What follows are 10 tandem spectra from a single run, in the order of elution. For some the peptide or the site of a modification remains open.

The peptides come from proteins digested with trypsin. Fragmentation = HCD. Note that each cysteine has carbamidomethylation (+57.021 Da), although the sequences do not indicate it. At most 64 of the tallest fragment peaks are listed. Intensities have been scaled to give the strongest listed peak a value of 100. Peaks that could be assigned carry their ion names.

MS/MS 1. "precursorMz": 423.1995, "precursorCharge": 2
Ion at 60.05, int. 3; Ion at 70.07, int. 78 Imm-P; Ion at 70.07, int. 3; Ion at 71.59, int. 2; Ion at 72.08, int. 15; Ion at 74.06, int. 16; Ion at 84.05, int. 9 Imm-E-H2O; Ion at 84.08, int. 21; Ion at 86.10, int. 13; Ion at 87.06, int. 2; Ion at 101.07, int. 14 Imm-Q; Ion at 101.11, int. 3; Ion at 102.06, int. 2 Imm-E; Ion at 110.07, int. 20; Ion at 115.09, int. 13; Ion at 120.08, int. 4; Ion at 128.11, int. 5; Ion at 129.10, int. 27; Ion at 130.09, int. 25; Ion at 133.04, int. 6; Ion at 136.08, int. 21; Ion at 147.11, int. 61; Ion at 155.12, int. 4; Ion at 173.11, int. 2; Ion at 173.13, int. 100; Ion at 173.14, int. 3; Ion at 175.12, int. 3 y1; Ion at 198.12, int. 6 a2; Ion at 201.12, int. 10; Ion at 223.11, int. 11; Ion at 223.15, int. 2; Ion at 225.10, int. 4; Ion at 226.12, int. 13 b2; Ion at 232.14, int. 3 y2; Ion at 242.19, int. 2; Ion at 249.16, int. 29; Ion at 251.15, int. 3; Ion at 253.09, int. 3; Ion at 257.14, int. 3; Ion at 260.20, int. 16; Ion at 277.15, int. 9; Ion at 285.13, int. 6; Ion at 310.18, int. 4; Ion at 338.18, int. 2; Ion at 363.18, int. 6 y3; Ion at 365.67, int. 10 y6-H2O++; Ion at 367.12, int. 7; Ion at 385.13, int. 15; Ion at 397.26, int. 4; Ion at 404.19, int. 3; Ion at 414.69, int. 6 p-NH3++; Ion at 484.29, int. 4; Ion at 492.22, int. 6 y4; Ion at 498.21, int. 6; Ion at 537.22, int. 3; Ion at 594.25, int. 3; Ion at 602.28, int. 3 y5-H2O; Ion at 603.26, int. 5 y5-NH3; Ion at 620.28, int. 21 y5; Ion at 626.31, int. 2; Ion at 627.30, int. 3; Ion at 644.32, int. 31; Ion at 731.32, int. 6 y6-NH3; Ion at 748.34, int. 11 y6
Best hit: PQQEMGR [confident]
Calculated mass: 844.3861 Da
Error: -2.0 ppm
Bond coverage: 6 of 6

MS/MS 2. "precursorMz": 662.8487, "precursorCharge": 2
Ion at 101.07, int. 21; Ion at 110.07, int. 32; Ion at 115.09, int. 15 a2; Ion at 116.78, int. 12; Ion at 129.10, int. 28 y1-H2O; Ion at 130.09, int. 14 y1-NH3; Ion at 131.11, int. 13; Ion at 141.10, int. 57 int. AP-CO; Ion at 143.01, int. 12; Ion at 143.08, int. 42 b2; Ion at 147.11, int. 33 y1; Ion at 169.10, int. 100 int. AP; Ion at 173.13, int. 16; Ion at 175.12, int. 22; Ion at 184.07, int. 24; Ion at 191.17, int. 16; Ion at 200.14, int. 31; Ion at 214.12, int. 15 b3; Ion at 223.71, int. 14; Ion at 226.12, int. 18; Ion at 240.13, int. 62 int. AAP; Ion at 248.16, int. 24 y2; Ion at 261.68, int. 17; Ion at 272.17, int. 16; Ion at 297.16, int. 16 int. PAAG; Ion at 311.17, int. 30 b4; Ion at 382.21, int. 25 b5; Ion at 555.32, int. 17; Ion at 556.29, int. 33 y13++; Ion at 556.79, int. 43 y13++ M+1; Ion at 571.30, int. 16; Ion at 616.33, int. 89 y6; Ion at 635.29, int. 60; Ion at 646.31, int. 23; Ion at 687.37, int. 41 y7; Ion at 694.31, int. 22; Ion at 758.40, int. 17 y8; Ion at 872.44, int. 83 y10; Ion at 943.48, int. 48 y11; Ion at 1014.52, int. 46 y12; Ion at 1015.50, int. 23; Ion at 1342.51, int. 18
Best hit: AAAPAAGGAAPAAETK [confident]
Calculated mass: 1323.6783 Da
Error: +3.4 ppm
Bond coverage: 10 of 15
Termini: one end was not made by the enzyme

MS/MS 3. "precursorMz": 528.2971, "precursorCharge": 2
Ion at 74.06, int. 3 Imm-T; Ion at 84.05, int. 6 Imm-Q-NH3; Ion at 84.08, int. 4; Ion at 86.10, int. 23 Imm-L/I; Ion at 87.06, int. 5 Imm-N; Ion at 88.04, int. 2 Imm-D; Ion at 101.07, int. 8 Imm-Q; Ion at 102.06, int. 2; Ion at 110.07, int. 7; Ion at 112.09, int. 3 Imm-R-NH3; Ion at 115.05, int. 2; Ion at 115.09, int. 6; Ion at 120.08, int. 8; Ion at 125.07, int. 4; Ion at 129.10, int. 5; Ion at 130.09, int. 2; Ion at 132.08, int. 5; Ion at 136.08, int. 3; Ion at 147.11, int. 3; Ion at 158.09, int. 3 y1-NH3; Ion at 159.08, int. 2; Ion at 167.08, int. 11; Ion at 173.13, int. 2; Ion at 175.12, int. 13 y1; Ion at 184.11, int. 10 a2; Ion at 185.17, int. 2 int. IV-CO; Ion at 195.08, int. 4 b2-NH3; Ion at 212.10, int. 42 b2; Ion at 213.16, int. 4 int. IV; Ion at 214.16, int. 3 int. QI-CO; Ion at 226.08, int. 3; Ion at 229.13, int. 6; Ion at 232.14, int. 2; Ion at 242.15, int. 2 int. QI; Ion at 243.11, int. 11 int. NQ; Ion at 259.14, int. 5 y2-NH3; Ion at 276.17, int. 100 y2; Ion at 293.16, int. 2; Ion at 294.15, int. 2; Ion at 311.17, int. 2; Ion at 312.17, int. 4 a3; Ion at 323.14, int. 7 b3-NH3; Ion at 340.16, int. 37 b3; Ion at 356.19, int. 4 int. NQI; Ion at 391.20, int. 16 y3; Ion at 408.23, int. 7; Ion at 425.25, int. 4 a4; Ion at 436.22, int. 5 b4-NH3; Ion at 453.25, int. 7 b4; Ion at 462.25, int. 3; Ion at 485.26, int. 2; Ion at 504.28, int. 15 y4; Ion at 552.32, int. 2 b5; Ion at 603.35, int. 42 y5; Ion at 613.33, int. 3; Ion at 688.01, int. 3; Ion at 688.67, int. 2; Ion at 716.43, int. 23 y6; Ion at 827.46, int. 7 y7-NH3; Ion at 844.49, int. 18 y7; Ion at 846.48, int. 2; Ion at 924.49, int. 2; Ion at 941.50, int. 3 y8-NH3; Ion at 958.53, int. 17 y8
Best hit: PNQIVLDTR [confident]
Calculated mass: 1054.5771 Da
Error: +2.4 ppm
Bond coverage: 8 of 8

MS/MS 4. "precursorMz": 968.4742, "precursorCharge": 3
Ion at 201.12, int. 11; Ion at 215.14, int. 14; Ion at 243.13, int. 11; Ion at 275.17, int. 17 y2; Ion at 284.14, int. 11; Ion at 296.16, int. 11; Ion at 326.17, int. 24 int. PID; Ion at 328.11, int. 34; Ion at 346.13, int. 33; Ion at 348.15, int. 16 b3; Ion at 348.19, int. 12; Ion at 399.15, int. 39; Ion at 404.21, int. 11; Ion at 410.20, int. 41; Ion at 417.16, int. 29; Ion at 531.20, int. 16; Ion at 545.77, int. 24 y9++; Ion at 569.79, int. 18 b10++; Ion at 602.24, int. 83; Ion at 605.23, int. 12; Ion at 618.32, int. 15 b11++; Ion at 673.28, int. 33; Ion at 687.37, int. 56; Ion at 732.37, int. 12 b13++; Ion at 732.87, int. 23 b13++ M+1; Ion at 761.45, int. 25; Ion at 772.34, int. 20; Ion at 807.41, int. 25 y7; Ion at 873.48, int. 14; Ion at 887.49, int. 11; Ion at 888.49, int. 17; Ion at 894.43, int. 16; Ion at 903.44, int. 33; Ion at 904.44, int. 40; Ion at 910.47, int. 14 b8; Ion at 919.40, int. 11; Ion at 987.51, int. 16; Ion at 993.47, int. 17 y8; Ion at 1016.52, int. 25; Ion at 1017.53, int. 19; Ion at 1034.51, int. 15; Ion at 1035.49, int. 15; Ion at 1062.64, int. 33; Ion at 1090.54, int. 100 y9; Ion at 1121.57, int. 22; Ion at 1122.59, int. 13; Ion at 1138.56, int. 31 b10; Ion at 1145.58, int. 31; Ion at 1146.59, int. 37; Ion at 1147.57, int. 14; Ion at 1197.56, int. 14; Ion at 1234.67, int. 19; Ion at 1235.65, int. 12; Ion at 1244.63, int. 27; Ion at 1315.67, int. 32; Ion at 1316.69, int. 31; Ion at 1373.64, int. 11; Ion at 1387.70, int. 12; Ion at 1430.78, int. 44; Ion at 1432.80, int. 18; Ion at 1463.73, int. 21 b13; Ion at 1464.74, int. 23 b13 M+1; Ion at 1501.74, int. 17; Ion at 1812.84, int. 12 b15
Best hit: SPYLLQHANNPIDWYPWGQEAFQK isolated at M+1 [fairly confident]
Calculated mass: 2901.3875 Da
Bond coverage: 9 of 23

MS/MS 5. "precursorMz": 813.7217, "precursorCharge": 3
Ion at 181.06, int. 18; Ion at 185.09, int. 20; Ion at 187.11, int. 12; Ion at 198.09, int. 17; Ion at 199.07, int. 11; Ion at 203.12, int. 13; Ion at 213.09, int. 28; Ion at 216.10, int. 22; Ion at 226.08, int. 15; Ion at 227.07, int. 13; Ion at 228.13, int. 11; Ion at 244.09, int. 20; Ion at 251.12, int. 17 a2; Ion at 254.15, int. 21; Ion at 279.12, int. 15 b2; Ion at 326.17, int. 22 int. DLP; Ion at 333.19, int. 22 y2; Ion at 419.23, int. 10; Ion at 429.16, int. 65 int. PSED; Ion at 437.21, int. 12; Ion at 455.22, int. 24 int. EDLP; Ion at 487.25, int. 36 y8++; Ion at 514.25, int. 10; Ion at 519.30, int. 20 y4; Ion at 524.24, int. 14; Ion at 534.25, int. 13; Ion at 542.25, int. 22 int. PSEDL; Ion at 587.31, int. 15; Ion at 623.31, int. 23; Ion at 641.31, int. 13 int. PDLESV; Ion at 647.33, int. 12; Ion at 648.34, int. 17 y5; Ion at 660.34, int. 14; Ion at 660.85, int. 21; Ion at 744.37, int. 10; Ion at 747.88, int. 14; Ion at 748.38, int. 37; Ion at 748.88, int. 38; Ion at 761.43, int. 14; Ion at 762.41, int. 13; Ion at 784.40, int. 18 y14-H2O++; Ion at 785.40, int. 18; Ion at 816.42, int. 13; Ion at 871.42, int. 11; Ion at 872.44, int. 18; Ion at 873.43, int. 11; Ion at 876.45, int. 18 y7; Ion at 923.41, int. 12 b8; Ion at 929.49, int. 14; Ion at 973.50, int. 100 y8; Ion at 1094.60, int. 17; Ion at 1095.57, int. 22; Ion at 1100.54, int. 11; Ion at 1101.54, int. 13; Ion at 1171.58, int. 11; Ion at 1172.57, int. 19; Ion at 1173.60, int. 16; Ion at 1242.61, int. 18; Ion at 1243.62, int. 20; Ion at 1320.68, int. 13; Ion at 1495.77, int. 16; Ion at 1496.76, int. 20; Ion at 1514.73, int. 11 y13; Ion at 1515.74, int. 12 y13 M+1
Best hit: FMVQSCVAPSEDLPDLESVWK isolated at M+2 [fairly confident]
Calculated mass: 2436.1341 Da
Bond coverage: 7 of 20

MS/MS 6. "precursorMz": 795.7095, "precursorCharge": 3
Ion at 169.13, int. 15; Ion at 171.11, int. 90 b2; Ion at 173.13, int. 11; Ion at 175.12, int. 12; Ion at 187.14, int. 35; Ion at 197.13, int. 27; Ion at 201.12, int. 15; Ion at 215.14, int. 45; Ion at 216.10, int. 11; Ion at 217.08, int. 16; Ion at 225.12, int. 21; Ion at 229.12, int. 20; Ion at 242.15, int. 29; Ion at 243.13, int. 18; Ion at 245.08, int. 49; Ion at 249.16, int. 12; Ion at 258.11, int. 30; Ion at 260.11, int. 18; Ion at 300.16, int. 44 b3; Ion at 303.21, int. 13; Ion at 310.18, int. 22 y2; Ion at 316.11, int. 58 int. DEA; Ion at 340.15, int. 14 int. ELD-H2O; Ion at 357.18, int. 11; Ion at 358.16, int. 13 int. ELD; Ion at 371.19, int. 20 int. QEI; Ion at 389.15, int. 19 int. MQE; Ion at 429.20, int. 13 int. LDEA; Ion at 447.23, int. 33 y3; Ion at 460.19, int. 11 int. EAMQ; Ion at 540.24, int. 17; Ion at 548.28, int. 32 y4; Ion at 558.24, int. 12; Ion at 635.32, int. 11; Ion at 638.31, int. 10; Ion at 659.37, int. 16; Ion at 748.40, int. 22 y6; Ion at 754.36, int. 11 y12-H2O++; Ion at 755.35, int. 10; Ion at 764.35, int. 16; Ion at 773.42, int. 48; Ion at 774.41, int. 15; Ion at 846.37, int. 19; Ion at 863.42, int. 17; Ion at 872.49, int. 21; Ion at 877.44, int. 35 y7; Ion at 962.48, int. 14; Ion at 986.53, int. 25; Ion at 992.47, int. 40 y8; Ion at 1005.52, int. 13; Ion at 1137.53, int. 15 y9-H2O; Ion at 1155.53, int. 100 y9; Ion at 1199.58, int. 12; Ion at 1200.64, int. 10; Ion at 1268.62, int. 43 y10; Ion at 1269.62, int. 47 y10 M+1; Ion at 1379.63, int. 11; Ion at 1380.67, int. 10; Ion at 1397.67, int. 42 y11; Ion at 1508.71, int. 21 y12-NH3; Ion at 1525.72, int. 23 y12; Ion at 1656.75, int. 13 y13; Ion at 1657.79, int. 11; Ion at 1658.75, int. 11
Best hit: GIELDEAMQEIYDESLTHYK isolated at M+1 [confident]
Calculated mass: 2383.0890 Da
Bond coverage: 13 of 19

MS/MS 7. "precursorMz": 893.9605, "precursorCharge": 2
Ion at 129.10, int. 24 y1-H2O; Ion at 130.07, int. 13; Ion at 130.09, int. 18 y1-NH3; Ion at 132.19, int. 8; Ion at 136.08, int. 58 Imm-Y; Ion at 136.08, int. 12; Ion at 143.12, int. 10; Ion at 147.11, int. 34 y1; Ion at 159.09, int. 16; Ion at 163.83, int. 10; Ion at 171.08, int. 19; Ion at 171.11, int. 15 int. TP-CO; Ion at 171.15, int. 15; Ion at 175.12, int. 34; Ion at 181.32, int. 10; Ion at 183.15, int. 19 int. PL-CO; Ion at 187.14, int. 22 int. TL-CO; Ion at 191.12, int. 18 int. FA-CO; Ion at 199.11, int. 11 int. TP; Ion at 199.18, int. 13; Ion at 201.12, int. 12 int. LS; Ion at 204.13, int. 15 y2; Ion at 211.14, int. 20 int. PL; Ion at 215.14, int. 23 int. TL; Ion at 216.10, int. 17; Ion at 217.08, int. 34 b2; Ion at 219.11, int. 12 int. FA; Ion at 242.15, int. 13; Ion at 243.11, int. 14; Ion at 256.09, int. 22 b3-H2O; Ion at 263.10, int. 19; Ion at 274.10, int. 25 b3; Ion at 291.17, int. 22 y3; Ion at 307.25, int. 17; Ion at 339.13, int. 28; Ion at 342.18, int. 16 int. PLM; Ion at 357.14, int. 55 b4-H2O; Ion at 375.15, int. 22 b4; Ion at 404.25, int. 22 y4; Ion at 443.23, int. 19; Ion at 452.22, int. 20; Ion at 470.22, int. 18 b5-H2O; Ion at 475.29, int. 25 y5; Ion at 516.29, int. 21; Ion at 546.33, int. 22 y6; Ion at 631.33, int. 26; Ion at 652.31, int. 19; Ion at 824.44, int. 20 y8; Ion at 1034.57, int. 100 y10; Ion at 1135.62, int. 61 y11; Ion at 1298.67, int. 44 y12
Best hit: TDGTLYTPLMFAALSGK isolated at M+1 [confident]
Calculated mass: 1784.9019 Da
Bond coverage: 13 of 16

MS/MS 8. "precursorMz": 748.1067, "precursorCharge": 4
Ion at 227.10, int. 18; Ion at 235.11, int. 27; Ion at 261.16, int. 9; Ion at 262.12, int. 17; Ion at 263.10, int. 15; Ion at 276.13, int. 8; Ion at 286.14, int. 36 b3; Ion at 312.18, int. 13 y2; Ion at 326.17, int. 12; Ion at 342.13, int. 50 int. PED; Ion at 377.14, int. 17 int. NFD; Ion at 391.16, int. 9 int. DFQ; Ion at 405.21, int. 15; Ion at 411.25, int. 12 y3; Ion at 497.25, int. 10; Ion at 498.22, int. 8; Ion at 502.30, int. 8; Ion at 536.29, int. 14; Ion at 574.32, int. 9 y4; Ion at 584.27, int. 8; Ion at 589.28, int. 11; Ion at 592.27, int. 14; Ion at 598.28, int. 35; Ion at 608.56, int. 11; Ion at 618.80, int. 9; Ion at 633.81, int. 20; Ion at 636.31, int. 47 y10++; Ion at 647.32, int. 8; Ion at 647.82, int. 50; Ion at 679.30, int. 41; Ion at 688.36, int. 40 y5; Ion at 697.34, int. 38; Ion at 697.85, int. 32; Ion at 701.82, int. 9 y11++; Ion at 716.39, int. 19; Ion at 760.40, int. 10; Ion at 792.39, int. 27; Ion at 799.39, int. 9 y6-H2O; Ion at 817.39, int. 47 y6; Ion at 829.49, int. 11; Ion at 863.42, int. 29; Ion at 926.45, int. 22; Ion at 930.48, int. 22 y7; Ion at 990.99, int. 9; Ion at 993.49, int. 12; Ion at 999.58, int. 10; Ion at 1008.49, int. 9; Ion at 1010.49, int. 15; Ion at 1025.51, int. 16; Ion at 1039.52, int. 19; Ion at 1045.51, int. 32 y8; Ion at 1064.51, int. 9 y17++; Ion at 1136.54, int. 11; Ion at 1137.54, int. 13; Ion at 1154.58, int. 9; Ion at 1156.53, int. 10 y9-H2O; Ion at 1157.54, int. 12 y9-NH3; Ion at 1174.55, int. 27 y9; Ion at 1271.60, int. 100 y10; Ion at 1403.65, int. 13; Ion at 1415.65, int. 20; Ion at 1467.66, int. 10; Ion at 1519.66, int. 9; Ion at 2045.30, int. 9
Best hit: GLDFQGIEHVINFDMPEDIENYVHR isolated at M+2 [leaning] or GLDFQGIEHVIN[+0.9840]FDMPEDIENYVHR isolated at M+1 [doubtful] or GLDFQ[+0.9840]GIEHVINFDMPEDIENYVHR isolated at M+1 [doubtful]
The extra dalton could be deamidation or an isotope peak.

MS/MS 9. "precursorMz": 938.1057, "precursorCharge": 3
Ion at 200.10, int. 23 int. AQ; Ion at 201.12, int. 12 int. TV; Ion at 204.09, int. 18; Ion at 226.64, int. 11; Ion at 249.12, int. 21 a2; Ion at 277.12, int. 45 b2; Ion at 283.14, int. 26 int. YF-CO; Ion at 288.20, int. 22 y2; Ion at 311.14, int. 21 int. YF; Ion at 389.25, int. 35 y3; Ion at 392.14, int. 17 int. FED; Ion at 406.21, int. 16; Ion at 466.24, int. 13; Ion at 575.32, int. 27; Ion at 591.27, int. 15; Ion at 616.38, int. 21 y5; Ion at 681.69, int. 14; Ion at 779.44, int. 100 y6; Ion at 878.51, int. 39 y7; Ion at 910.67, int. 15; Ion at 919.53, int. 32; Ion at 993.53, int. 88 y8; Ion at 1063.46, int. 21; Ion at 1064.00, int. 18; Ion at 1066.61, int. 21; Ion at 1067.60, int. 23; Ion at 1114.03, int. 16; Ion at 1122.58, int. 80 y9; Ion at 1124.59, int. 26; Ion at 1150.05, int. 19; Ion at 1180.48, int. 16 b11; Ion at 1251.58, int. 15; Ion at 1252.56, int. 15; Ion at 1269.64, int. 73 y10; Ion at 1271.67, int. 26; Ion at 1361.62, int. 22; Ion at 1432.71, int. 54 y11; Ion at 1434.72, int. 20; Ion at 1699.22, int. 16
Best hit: FELNDGGSCTVAQYFEDVYNITLR isolated at M+1 [fairly confident]
Calculated mass: 2810.2858 Da
Bond coverage: 11 of 23

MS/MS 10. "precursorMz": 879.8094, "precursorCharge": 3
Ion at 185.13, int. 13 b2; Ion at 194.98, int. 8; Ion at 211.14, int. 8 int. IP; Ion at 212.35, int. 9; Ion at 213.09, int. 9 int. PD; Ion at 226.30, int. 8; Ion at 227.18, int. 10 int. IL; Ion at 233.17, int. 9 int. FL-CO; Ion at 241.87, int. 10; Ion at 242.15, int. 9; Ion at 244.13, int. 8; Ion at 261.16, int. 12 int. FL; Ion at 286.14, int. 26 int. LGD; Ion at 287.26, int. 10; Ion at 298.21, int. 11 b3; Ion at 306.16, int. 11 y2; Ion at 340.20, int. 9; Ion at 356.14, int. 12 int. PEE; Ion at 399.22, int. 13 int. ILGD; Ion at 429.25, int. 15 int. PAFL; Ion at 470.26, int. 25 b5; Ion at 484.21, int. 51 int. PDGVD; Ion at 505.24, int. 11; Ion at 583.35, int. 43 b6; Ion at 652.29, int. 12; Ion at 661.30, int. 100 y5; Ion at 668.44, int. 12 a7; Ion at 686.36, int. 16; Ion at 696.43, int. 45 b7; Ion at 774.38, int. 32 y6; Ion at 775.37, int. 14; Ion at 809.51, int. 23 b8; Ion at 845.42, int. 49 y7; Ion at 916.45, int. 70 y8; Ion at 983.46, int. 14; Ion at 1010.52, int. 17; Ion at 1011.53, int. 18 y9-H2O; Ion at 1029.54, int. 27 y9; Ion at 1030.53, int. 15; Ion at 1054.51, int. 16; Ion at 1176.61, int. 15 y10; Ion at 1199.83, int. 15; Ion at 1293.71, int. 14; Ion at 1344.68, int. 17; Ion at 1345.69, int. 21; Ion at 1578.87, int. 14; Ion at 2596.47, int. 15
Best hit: AILGDIIIPDGVDPAFLAALPEEMR isolated at M+1 [confident]
Calculated mass: 2635.3931 Da
Bond coverage: 13 of 24